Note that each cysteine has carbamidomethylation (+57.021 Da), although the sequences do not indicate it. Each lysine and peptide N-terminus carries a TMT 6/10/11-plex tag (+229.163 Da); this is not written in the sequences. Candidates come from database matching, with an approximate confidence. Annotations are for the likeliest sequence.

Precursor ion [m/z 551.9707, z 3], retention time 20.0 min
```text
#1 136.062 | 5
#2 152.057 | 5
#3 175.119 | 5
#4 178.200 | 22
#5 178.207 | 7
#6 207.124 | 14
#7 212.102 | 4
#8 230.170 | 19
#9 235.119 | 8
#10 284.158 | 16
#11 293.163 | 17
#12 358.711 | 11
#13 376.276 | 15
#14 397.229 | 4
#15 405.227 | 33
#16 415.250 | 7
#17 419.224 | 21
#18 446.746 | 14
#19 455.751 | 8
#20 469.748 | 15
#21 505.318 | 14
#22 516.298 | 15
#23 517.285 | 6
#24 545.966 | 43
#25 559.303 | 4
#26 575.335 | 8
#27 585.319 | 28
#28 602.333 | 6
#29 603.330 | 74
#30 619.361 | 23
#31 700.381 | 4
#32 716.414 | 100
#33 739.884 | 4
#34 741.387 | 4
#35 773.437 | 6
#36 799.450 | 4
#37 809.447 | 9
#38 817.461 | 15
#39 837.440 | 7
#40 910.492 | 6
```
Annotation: y1 +K (376.276), y2 +E (505.318), y3 +N (619.361), y4 +P (716.414), y4++ (358.711), y5 +T (817.461), b2 +GQ (415.250), b3 +T (516.298), b4 +S (603.330), b5 +P (700.381), b6 +H (837.440), b6++ (419.224), b7++ +T (469.748), y3-NH3 (602.333), y5-H2O (799.450), y7-H2O++ (517.285), b4-H2O (585.319), a4 (575.335), a6 (809.447), parent-H2O+++ (545.966), PH-CO internal (207.124), PN internal (212.102), PH internal (235.119), tag ion (230.170)
Top hit: GQTSPHTPNEK 99%
Modifications: only the fixed ones
Elemental formula: C65[13C]8H118N18[15N]2O23
Precursor mass error: +0.9 ppm
Explained intensity: 75%
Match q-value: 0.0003
Source protein: Prolyl 3-hydroxylase 1 (P3h1, Q3V1T4)
Protein positions: 505-515
Observed mass: 1652.890 Da
Residues whose order the peaks leave open: G1-Q2

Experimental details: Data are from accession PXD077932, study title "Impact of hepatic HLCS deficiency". The biological material was derived from Mus musculus. Sample conditions: run type: fraction series; material: liver; genotype: Hlcs floxed; time: 24 h fasted; tmt mix: eGFP-injected control and iCre-injected Hlcs liver knockout; fraction: 18. Enzymatic digestion was performed using trypsin. The spectra come from Orbitrap Fusion Lumos, and fragmentation was by HCD.